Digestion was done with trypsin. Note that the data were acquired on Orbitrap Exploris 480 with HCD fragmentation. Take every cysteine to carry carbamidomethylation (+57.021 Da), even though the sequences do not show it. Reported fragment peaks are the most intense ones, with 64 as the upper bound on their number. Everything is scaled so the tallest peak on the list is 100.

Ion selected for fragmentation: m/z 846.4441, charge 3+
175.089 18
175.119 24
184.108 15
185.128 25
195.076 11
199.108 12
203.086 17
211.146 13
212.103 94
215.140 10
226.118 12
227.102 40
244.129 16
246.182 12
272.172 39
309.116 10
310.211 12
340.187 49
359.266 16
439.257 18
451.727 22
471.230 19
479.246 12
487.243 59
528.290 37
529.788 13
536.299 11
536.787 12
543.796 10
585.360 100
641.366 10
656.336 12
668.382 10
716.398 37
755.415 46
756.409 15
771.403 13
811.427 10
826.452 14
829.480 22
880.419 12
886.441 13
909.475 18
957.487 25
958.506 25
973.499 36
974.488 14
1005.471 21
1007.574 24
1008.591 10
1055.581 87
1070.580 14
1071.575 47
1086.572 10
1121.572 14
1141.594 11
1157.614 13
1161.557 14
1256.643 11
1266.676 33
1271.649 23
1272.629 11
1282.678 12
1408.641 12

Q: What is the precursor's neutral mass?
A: Neutral mass: 2536.310 Da; formula: (m/z − 1.00728) × 3.

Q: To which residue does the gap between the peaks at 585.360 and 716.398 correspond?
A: Delta = 131.038; match: methionine (M) (residue mass 131.040).

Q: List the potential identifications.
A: MADKPLVM(ox)ALANPNPEIMPELVK - 0.99

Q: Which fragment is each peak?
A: y(5) 585.36, int NP 212.10, y(9) 1055.58, b(9)^2 487.24, int PEI 340.19, b(7) 755.42, int PE 227.10, y(9)^2 528.29, y(6) 716.40, b(9) 973.50, y(11) 1266.68, int AL 185.13, b(12) 1271.65, y(7) 829.48, b(8)^2 451.73, int PEIM 471.23, a(2) 175.09, int PELV 439.26, b(2) 203.09, int DK 244.13, y(3) 359.27, int NP-28 184.11, b(11) 1157.61, int PL 211.15, y(2) 246.18, b(6) 656.34, int PE-28 199.11, int PLV 310.21, int PLVM(ox)AL 641.37, b(10)^2 543.80, b(10) 1086.57

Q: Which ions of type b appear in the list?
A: b2, b6, b7, b8, b9, b10, b11 and b12.

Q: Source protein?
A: Fused malic enzyme oxidoreductase phosphotransacetylase (maeB1, Q1LIV8), residues 379 to 401.

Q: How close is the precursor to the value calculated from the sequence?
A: The error is +0.1 ppm relative to the theoretical m/z of 846.4441.

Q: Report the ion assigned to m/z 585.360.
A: The peak at m/z 585.360 is y(5): the last 5 residues (PELVK), charge 1+.